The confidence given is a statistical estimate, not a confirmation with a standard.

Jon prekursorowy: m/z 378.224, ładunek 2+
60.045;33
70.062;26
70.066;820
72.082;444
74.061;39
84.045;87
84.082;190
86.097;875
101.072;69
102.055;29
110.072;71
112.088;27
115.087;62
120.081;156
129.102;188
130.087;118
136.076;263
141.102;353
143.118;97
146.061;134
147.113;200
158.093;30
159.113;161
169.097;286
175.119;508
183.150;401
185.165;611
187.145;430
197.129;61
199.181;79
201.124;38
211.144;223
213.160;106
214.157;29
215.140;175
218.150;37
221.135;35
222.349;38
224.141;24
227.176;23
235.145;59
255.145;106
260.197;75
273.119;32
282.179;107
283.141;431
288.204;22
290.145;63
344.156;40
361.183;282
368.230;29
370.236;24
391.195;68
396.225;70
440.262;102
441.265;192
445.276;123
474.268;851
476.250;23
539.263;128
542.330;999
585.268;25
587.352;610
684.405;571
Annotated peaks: 175.119 y1 +R, 290.145 y2 +D, 361.183 y3 +A, 474.268 y4 +L, 587.352 y5 +L, 684.405 y6 +P, 169.097 b2 +AP, 282.179 b3 +L, 158.093 y1-NH3, 273.119 y2-NH3, 344.156 y3-NH3, 141.102 a2, 183.150 PL-CO internal, 199.181 LL-CO internal, 211.144 PL internal, 227.176 LL internal, 70.066 immonium P, 86.097 immonium L/I, 112.088 immonium R-NH3
Top candidate: APLLADR
Certainty: secure
PTMs: none | Bond coverage: 6 of 6 | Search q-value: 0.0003 | Residues the ladder does not order: none

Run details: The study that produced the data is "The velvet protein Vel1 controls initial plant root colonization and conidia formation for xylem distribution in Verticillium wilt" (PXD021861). Organism: Verticillium dahliae JR2. Sample conditions: strain: JR2; material: mycelium; medium: potato dextrose medium; time: 72 h growth; extract: GFP-Trap affinity pull-down. Enzyme: trypsin. The mass spectrometer used for acquisition was Q Exactive HF. Fragment peaks have been charge-reduced to 1+ wherever their charge could be determined.